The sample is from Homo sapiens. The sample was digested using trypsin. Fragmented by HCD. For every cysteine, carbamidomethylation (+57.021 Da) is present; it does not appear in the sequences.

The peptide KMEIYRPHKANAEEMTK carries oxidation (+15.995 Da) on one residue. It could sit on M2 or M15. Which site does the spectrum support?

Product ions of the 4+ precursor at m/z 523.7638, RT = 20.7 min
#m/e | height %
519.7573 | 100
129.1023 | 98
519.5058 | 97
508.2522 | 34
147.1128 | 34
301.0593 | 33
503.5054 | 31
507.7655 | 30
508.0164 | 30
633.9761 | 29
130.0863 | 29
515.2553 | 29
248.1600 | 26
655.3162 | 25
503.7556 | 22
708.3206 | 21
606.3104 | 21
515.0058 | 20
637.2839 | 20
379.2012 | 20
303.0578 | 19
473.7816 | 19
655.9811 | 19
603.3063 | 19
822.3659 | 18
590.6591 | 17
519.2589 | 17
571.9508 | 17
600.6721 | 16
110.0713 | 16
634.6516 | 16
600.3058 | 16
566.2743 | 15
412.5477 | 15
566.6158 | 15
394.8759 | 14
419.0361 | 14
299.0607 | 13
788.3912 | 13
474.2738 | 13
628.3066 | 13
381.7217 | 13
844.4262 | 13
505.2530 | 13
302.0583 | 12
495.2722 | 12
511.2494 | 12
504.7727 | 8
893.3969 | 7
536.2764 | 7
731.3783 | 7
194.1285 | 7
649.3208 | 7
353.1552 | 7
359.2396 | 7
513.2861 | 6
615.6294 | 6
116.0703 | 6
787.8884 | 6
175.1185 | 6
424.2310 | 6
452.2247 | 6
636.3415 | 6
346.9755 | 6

M2 carries the modification: KM[+15.9949]EIYRPHKANAEEMTK. Localization to M2 is in line with y(15)^3+ at 606.3104, y(5) at 637.2839 and y(6) at 708.3206; localization to M15 is not.

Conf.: almost certain, 99%
Peak assignments: parent-17^4+ M+1 519.76; y(1)-18 129.10; parent-17^4+ 519.51; y(1) 147.11; parent-64^4+ 507.77; parent-64^4+ M+1 508.02; y(1)-17 130.09; y(2) 248.16; y(16)^3+ 655.32; y(6) 708.32; y(15)^3+ 606.31; y(5) 637.28; y(3) 379.20; y(7) 822.37; parent-18^4+ 519.26; b(14)^3+ 571.95; H immonium 110.07; y(11)^2+ 628.31; y(14)^2+ 844.43; y(9)^2+ 511.25; y(8) 893.40; b(8)^2+ 536.28; b(16)^3+ 649.32; b(15)^3+ 615.63; y(2)-17^2+ 116.07; y(13)^2+ 787.89; b(10)^3+ 424.23